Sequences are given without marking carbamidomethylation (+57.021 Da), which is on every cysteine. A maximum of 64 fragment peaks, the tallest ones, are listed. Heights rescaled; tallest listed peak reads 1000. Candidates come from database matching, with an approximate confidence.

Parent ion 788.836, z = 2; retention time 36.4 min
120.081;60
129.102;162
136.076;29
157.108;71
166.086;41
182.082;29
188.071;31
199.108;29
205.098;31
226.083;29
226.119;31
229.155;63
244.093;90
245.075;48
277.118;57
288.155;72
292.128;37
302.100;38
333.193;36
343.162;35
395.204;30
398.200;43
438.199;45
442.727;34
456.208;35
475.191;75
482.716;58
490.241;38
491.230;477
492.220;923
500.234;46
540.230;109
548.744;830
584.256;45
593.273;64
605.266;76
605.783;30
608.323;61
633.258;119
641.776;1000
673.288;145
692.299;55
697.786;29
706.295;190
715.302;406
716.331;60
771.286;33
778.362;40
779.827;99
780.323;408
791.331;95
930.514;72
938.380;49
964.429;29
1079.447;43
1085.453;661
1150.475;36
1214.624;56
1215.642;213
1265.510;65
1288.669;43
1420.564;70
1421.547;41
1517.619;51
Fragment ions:
166.09	y1+ +F
938.38	y8+
1085.45	y9+ +F
1420.56	y12+ +YGD
492.22	b4+
398.20	b6++ +FR
491.23	b8++ +AD
548.74	b9++ +D
641.78	b11++ +AD
706.30	b12++ +E
277.12	y2-H2O+
475.19	b4-NH3+
778.36	b6-NH3+
964.43	b8-NH3+
482.72	b8-NH3++
1079.45	b9-NH3+
540.23	b9-NH3++
1265.51	b11-NH3+
633.26	b11-NH3++
697.79	b12-NH3++
779.83	prec-H2O++
780.32	prec-NH3++
245.08	internal-DE
302.10	internal-ADD
490.24	internal-DFRA
120.08	immonium F
136.08	immonium Y
Peptide call: RYGDFRADDADEF
P(correct): 99%
Elemental formula: C68H93N19O25 | Monoisotopic mass: 1575.6590 Da | Share of listed intensity explained: 69% | Backbone bonds with an ion: 8 of 12 | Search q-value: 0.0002 | Precursor neutral mass: 1575.657 Da | Order not fixed by the main ion series: Y2-D4, A7-D8, A10-D11

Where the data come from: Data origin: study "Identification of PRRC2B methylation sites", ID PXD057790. The material is from Homo sapiens. Conditions of this sample: strain: HEK 293T; extract: chymotrypsin digest. Proteins were subjected to digestion with chymotrypsin. Fragmentation by HCD; spectra measured on Q Exactive.